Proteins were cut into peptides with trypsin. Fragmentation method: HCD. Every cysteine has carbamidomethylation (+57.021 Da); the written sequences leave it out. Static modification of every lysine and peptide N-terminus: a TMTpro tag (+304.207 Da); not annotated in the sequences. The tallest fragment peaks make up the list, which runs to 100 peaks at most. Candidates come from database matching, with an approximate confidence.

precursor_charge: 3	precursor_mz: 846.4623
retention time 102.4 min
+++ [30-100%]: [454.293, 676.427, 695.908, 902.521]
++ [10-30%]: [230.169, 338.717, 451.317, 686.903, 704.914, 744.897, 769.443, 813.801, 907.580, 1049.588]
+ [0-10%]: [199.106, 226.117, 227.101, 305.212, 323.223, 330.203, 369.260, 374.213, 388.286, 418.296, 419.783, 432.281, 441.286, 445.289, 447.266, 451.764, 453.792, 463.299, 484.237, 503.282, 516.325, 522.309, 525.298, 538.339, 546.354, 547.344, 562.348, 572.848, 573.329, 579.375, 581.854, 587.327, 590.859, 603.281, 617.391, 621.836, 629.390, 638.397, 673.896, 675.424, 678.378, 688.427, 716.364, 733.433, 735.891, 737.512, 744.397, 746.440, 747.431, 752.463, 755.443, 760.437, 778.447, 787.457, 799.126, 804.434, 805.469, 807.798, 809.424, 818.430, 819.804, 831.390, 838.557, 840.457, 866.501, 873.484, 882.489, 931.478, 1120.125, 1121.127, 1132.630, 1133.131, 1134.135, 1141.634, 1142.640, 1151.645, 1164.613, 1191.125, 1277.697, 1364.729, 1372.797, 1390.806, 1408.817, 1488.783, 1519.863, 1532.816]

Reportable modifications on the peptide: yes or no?
Reportable modification: yes; phosphorylation on S3.

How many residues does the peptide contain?
Peptide length = 14 residues.

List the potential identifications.
#1 KTS(ph)PASLDFPEPQK, very high, 99%

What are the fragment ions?
199.106 is internal PE-CO, 226.117 is internal PQ, 227.101 is internal PE, 305.212 is intact tag, 330.203 is y3-NH3++, 338.717 is y3++, 369.260 is b1++, 419.783 is b2++, 451.317 is y1+, 451.764 is y5++, 454.293 is b3-H3PO4++, 484.237 is internal PASLD, 503.282 is b3++, 525.298 is y6++, 538.339 is b5-H3PO4++, 562.348 is y2-NH3+, 579.375 is y2+, 581.854 is b6-H3PO4++, 587.327 is b5++, 621.836 is b6-H2O++, 638.397 is b7-H3PO4++, 676.427 is y3+, 678.378 is b7-H2O++, 695.908 is b8-H3PO4++, 735.891 is b8-H2O++, 737.512 is b1+, 744.897 is b8++, 769.443 is b9-H3PO4++, 787.457 is y4-H2O+, 805.469 is y4+, 809.424 is b9-H2O++, 813.801 is parent-H3PO4+++, 818.430 is b9++, 838.557 is b2+, 840.457 is parent-H2O+++, 882.489 is b11-H3PO4++, 902.521 is y5+, 907.580 is b3-H3PO4+, 931.478 is b11++, 1049.588 is y6+, 1164.613 is y7+, 1277.697 is y8+, 1364.729 is y9+, 1390.806 is b8-H3PO4+, 1488.783 is b8+, 1532.816 is y11+

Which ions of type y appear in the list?
y1, y2, y3, y4, y5, y6, y7, y8, y9 and y11.